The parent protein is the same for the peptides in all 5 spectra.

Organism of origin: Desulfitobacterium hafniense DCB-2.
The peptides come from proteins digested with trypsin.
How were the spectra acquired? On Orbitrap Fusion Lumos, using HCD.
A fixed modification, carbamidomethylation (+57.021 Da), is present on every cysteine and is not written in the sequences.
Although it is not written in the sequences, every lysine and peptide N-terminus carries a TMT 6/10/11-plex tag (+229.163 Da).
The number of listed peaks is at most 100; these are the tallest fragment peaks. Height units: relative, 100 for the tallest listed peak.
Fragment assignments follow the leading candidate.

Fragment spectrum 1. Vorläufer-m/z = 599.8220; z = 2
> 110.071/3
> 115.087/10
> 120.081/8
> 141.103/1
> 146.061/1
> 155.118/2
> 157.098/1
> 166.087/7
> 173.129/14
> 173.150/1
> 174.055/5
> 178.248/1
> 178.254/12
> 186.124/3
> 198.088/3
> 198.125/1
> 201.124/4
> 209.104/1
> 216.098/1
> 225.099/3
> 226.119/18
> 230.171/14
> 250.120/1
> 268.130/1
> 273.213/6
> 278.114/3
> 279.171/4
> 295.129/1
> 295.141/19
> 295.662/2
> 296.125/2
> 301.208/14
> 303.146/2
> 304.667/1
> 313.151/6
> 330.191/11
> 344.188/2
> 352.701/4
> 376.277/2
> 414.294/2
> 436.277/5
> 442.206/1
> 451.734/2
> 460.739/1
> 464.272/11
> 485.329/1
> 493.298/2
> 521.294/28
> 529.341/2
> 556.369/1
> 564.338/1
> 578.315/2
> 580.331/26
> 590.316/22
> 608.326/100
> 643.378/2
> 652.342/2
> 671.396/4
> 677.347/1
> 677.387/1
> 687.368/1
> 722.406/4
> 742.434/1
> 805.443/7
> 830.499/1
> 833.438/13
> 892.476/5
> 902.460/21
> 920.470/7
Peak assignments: 166.087 (y_1 +F); 279.171 (y_2 +L); 301.208 (b_1 +A); 464.272 (b_2 +Y); 521.294 (b_3 +G); 608.326 (b_4 +S); 833.438 (b_6 +PQ); 920.470 (b_7 +S); 590.316 (b_4-H2O); 687.368 (b_5-H2O); 902.460 (b_7-H2O); 273.213 (a_1); 436.277 (a_2); 493.298 (a_3); 580.331 (a_4); 805.443 (a_6); 892.476 (a_7); 173.129 (internal SL-CO); 198.088 (internal QS-H2O); 198.125 (internal PQ-CO); 201.124 (internal SL); 216.098 (internal QS); 226.119 (internal PQ); 295.141 (internal SPQ-H2O); 313.151 (internal SPQ); 120.081 (F immonium); 230.171 (whole tag)
Matches:
1. AYGSPQSLF - 0.99

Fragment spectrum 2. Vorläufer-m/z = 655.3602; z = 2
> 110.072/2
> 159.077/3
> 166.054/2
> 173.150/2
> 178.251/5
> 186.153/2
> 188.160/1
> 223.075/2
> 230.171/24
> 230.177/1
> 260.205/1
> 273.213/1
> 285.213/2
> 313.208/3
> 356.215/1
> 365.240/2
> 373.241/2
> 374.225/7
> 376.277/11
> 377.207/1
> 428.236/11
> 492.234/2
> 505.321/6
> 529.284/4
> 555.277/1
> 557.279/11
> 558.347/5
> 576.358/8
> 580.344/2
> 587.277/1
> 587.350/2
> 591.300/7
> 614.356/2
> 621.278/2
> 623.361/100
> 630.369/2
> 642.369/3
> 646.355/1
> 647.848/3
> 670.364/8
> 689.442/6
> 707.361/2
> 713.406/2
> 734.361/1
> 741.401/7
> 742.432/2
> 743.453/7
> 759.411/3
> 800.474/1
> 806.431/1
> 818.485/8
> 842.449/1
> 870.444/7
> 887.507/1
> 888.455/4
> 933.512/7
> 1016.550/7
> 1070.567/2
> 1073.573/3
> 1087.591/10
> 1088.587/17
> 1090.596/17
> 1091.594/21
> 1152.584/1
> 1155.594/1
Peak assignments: 376.277 (y_1 +K); 505.321 (y_2 +E); 576.358 (y_3 +A); 689.442 (y_4 +L); 818.485 (y_5 +E); 933.512 (y_6 +D); 377.207 (b_1 +M[Oxidation]); 492.234 (b_2 +D); 621.278 (b_3 +E); 734.361 (b_4 +L); 558.347 (y_3-H2O); 800.474 (y_5-H2O); 428.236 (b_2-CH4SO); 557.279 (b_3-CH4SO); 670.364 (b_4-CH4SO); 741.401 (b_5-CH4SO); 870.444 (b_6-CH4SO); 623.361 (p-CH4SO^2); 646.355 (p-H2O^2); 230.171 (whole tag)
Matches:
1. M[Oxidation]DELAEK - 0.99

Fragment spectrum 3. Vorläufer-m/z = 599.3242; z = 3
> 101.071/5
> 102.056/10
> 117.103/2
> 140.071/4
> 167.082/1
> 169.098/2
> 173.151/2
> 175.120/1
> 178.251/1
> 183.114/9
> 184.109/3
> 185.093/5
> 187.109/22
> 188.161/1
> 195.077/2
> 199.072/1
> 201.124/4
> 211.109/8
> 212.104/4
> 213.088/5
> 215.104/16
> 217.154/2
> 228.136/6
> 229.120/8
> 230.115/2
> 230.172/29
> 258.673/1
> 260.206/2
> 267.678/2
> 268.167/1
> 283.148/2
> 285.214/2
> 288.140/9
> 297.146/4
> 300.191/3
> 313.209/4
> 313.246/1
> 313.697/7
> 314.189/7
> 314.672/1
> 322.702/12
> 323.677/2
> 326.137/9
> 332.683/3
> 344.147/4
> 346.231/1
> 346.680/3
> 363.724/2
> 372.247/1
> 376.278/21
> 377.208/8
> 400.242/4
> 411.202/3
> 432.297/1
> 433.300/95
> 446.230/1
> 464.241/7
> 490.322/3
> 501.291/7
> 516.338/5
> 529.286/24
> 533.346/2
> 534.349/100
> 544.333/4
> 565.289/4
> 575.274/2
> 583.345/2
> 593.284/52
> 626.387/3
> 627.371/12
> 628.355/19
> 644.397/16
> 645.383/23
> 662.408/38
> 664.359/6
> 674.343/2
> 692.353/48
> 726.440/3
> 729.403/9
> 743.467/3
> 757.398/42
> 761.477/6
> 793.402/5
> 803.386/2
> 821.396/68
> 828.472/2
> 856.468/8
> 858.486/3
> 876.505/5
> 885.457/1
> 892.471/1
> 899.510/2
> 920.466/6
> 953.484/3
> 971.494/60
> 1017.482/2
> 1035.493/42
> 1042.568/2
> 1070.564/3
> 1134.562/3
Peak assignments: 376.278 (y_1 +K); 433.300 (y_2 +G); 217.154 (y_2^2); 534.349 (y_3 +T); 267.678 (y_3^2); 662.408 (y_4 +Q); 761.477 (y_5 +V); 876.505 (y_6 +D); 377.208 (b_1 +M[Oxidation]); 464.241 (b_2 +S); 593.284 (b_3 +E); 692.353 (b_4 +V); 821.396 (b_5 +E); 920.466 (b_6 +V); 1035.493 (b_7 +D); 1134.562 (b_8 +V); 516.338 (y_3-H2O); 258.673 (y_3-H2O^2); 644.397 (y_4-H2O); 645.383 (y_4-NH3); 322.702 (y_4-H2O^2); 743.467 (y_5-H2O); 858.486 (y_6-H2O); 400.242 (b_2-CH4SO); 446.230 (b_2-H2O); 529.286 (b_3-CH4SO); 575.274 (b_3-H2O); 628.355 (b_4-CH4SO); 674.343 (b_4-H2O); 757.398 (b_5-CH4SO); 803.386 (b_5-H2O); 856.468 (b_6-CH4SO); 971.494 (b_7-CH4SO); 1017.482 (b_7-H2O); 1070.564 (b_8-CH4SO); 565.289 (a_3); 664.359 (a_4); 793.402 (a_5); 892.471 (a_6); 187.109 (internal VD-CO); 201.124 (internal EV-CO); 211.109 (internal EV-H2O); 212.104 (internal QT-H2O); 215.104 (internal VD); 228.136 (internal VQ); 229.120 (internal EV); 230.115 (internal QT); 326.137 (internal EVD-H2O); 344.147 (internal EVD); 101.071 (Q immonium); 102.056 (E immonium); 230.172 (whole tag)
Matches:
1. M[Oxidation]SEVEVDVQTGK - 0.99

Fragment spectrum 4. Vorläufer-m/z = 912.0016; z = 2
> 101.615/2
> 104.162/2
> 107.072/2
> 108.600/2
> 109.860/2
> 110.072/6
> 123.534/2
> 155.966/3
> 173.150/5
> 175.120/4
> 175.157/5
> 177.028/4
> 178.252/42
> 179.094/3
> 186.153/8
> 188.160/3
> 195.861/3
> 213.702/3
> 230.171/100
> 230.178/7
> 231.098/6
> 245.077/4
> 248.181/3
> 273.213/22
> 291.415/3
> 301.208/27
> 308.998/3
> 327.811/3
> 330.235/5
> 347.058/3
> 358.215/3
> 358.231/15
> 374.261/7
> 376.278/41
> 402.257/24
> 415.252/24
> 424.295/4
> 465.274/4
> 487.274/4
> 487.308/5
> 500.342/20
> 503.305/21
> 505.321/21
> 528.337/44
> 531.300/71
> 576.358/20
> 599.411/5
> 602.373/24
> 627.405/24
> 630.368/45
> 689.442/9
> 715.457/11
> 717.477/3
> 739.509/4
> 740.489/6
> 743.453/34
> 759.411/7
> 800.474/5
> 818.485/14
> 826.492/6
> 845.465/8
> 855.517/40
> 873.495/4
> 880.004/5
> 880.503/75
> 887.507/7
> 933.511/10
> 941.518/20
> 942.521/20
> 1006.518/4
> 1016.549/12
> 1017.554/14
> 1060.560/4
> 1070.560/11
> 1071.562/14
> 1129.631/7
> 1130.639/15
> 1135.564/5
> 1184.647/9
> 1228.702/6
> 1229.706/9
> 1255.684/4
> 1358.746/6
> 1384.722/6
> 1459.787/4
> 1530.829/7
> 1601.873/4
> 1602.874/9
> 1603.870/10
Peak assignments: 376.278 (y_1 +K); 505.321 (y_2 +E); 576.358 (y_3 +A); 689.442 (y_4 +L); 818.485 (y_5 +E); 933.511 (y_6 +D); 301.208 (b_1 +A); 402.257 (b_2 +T); 531.300 (b_3 +E); 630.368 (b_4 +V); 743.453 (b_5 +L); 487.308 (y_2-H2O); 800.474 (y_5-H2O); 1016.549 (y_7-CH4SO); 1129.631 (y_8-CH4SO); 1228.702 (y_9-CH4SO); 826.492 (b_6-CH4SO); 941.518 (b_7-CH4SO); 1070.560 (b_8-CH4SO); 273.213 (a_1); 374.261 (a_2); 503.305 (a_3); 602.373 (a_4); 715.457 (a_5); 880.004 (p-CH4SO^2); 230.171 (whole tag); 942.521 (b_7-CH4SO isotope); 1017.554 (y_7-CH4SO isotope); 1071.562 (b_8-CH4SO isotope); 1229.706 (y_9-CH4SO isotope)
Matches:
1. ATEVLM[Oxidation]DELAEK - 0.99

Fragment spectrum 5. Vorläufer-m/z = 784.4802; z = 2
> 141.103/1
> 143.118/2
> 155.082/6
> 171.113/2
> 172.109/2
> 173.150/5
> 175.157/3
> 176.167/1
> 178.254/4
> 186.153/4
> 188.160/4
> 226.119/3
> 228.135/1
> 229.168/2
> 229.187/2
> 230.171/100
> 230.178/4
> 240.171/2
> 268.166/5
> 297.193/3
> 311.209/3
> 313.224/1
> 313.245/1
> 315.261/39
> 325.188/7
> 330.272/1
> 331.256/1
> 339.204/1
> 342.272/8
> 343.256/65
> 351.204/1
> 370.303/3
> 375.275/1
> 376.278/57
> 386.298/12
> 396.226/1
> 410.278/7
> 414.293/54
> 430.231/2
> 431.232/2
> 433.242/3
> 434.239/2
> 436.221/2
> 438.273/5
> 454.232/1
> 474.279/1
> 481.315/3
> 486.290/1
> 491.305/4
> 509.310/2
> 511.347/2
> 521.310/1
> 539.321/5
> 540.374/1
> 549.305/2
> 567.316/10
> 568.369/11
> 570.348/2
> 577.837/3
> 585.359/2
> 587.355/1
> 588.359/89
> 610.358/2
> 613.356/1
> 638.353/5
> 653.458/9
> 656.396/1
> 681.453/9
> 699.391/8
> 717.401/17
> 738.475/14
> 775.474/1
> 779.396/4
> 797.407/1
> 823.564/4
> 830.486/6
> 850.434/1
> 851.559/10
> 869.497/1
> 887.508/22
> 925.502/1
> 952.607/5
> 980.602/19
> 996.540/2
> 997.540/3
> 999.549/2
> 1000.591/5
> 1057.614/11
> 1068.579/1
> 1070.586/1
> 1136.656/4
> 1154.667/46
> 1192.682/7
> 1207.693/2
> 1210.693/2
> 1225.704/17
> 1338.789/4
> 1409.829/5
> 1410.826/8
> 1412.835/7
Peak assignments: 376.278 (y_1 +K); 491.305 (y_2 +D); 588.359 (y_3 +P); 717.401 (y_4 +E); 830.486 (y_5 +L); 887.508 (y_6 +G); 1000.591 (y_7 +L); 1057.614 (y_8 +G); 1154.667 (y_9 +P); 577.837 (y_9^2); 1225.704 (y_10 +A); 613.356 (y_10^2); 343.256 (b_1 +I); 414.293 (b_2 +A); 511.347 (b_3 +P); 568.369 (b_4 +G); 681.453 (b_5 +L); 738.475 (b_6 +G); 851.559 (b_7 +L); 980.602 (b_8 +E); 1192.682 (b_10 +PD); 474.279 (y_2-NH3); 570.348 (y_3-H2O); 699.391 (y_4-H2O); 869.497 (y_6-H2O); 1136.656 (y_9-H2O); 1207.693 (y_10-H2O); 315.261 (a_1); 386.298 (a_2); 540.374 (a_4); 653.458 (a_5); 823.564 (a_7); 952.607 (a_8); 775.474 (p-H2O^2); 143.118 (internal GL-CO); 155.082 (internal PG); 171.113 (internal GL); 226.119 (internal APG); 228.135 (internal GLG); 268.166 (internal PGL); 325.188 (internal PGLG); 339.204 (internal APGL); 438.273 (internal PGLGL); 567.316 (internal PGLGLE); 230.171 (whole tag)
Matches:
1. IAPGLGLEPDK - 0.99

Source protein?
Aldehyde oxidase and xanthine dehydrogenase molybdopterin binding (Dhaf_3146, B8G1B6).

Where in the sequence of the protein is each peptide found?
IAPGLGLEPDK (400-410), AYGSPQSLF (535-543), ATEVLMDELAEK (544-555), MDELAEK (549-555), MSEVEVDVQTGK (773-784).

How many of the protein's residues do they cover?
Covered residues: 44/910 (5%).